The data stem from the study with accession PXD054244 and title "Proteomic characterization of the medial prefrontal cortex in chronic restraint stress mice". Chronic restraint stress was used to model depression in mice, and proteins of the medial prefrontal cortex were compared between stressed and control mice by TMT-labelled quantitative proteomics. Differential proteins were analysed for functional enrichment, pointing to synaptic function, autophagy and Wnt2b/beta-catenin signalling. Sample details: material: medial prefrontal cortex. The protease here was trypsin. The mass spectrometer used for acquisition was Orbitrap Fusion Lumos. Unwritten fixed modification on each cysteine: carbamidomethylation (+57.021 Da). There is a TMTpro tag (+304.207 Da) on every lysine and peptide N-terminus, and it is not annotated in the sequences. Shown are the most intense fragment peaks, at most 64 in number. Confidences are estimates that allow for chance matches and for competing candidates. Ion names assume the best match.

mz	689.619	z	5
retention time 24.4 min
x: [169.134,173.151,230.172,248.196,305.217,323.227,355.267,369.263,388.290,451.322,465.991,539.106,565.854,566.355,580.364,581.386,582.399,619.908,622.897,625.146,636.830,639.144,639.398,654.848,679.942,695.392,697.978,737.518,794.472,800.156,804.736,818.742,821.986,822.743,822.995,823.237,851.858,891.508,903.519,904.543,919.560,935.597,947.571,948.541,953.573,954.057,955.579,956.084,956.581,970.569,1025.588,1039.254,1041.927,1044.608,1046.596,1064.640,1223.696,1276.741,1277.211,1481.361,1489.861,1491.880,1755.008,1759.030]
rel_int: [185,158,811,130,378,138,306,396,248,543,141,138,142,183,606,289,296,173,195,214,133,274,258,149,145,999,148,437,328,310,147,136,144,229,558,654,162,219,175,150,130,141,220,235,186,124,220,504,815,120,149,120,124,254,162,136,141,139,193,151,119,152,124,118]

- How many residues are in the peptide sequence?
  Peptide length = 17 residues.

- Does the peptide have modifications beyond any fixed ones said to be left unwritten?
  No reportable modification.

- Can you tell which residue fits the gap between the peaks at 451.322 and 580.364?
  Observed 129.042, residue mass 129.043, matched to glutamate (E).

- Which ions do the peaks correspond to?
  451.32 (y1 +K) | 580.36 (y2 +E) | 695.39 (y3 +D) | 794.47 (y4 +V) | 891.51 (y5 +P) | 948.54 (y6 +G) | 1025.59 (y13++) | 737.52 (b1 +K) | 369.26 (b1++) | 697.98 (b4++ +PQK) | 851.86 (b12+++) | 955.58 (b15+++ +PVD) | 305.22 (whole tag)

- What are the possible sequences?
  {"KPQKPVKEEQSGPVDEK": "99%"}

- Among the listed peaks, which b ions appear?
  b1, b4, b12 and b15.

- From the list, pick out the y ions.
  y1, y2, y3, y4, y5, y6 and y13.